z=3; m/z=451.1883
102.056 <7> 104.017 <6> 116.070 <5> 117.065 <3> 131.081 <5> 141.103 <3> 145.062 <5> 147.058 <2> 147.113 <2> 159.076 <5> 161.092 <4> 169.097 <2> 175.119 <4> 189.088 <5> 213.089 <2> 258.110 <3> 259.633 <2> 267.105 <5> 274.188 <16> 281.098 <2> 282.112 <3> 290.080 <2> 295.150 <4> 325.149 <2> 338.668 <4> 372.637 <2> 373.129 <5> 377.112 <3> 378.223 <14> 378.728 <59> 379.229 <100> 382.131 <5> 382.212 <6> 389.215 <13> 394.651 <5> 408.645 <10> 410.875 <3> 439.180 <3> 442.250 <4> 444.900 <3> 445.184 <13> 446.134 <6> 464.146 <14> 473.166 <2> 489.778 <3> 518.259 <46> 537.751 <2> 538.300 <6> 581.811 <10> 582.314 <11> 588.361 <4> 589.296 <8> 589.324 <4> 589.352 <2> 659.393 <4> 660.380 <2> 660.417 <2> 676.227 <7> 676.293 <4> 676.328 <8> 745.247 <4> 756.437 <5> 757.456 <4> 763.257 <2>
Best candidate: none found

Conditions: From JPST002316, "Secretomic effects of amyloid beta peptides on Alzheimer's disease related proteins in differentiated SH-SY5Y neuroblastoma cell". Sample from Homo sapiens. Conditions of this sample: strain: SH-SY5Y; material: culture medium (secretome); differentiation: retinoic acid and BDNF; dose: 100 µg/mL; medium: DMEM with 10% FBS; method: nanoLC ZenoTOF 7600 DDA. The peptides come from proteins digested with trypsin. Fragmentation: HCD.